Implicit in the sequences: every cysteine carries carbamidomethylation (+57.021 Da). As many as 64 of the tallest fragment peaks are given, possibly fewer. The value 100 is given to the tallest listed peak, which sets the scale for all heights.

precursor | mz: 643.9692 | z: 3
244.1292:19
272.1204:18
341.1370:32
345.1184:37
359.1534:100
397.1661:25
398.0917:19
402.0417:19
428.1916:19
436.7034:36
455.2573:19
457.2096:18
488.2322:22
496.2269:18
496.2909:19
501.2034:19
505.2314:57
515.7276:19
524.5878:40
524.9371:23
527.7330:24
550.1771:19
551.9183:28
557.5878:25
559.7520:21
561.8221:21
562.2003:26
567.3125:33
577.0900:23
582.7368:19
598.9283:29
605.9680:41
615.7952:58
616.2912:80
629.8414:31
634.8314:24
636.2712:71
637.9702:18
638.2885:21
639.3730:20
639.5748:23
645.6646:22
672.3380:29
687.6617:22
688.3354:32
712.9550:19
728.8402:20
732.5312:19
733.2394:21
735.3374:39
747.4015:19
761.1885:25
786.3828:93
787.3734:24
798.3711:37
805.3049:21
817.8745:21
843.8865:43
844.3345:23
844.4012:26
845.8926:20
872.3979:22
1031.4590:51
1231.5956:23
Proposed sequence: DKDPMLLSGTHVMEGSGR [0.90]
Intensity explained: 41%
Bond coverage: 8 of 17
Specificity: one end was not made by the enzyme
Stretches of unproven order: D1-K2, P4-M5, L7-T10, E14-R18
Peak annotations:
* 244.1292 = b2
* 359.1534 = b3
* 428.1916 = y8-17(2+)
* 436.7034 = y8(2+)
* 457.2096 = int. DPML
* 505.2314 = y5
* 524.5878 = y15(3+)
* 615.7952 = y12(2+)
* 616.2912 = y12(2+) M+1
* 636.2712 = y6
* 637.9702 = p-18(3+)
* 638.2885 = p-17(3+)
* 672.3380 = y13(2+)
* 728.8402 = y14-18(2+)
* 735.3374 = y7
* 786.3828 = y15(2+)
* 843.8865 = y16(2+)
* 872.3979 = y8

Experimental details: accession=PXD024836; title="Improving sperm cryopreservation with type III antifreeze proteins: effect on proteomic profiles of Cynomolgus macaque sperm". Sample details: organism: Macaca fascicularis; material: sperm. Proteins were cut into peptides with trypsin. The instrument in this experiment was timsTOF Pro.